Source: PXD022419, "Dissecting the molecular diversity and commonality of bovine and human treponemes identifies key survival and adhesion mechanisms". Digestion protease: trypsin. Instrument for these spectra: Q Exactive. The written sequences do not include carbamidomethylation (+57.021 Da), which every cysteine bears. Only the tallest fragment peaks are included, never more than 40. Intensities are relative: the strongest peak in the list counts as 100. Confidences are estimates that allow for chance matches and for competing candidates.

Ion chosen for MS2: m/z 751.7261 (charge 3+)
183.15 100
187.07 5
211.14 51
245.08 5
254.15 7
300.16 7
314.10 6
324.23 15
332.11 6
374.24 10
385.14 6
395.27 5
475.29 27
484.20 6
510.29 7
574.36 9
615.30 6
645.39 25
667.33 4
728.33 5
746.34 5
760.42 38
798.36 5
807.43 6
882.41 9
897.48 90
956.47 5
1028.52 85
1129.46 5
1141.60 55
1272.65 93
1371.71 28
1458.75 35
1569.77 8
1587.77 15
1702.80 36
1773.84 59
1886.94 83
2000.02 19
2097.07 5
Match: GVPILADESVMLMHDAVTGGLK (99%)
PTMs: none; Calculated monoisotopic mass: 2252.1545 Da; Precursor error: +0.9 ppm; Bonds covered: 16 of 21; Protein: Proline--tRNA ligase (proS, A0A0B7H3D2); Location: 347-368
What each peak is:
- 183.15: internal PI-28
- 187.07: internal AD
- 211.14: internal PI
- 245.08: internal DE
- 254.15: b3
- 300.16: internal LAD
- 314.10: internal DES-18
- 324.23: internal PIL
- 332.11: internal DES
- 374.24: y4
- 395.27: internal PILA
- 475.29: y5
- 510.29: internal PILAD
- 574.36: y6
- 645.39: y7
- 760.42: y8
- 897.48: y9
- 1028.52: y10
- 1141.60: y11
- 1272.65: y12
- 1371.71: y13
- 1458.75: y14
- 1569.77: y15-18
- 1702.80: y16
- 1773.84: y17
- 1886.94: y18
- 2000.02: y19
- 2097.07: y20